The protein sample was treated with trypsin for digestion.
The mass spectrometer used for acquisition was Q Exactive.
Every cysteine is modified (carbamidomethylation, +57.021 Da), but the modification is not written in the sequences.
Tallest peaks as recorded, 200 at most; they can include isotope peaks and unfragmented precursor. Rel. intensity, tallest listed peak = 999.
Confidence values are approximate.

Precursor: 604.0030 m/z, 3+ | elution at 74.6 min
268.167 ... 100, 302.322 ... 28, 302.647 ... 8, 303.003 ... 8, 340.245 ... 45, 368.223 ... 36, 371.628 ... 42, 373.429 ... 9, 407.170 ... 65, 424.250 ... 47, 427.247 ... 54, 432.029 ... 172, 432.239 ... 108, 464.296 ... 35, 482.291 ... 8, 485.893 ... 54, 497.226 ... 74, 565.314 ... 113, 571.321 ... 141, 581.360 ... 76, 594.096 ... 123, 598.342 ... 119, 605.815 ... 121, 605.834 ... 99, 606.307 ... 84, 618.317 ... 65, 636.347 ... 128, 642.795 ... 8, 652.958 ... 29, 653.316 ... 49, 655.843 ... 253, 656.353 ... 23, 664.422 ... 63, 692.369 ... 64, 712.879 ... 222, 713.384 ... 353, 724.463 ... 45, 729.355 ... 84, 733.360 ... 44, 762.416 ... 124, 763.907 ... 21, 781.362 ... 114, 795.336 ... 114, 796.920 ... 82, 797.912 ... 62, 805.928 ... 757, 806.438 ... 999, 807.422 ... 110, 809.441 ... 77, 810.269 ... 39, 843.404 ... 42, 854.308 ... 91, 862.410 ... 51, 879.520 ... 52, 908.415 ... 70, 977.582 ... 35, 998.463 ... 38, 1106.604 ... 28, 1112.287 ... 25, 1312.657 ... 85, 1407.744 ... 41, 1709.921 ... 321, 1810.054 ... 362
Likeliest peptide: VVSVLTVLHQDWLN[+0.9840]GK as its M+1 isotope (prob. 90%)
Chemical formula: C83H133N21O24
Matched intensity: 36%
Bonds covered: 9 of 15
Order not shown by the fragments: L5-T6, V7-L8, H9-Q10, L13-K16
What each peak is:
* 268.167 = b3-H2O
* 432.239 = y4
* 581.360 = b6-H2O
* 605.815 = y10++
* 618.317 = y5
* 712.879 = y12++
* 713.384 = y12++ isotope
* 733.360 = y6
* 762.416 = y13++
* 796.920 = y14-H2O++
* 805.928 = y14++
* 843.404 = y7-H2O
* 998.463 = y8
* 1407.744 = y12-NH3
* 1709.921 = y15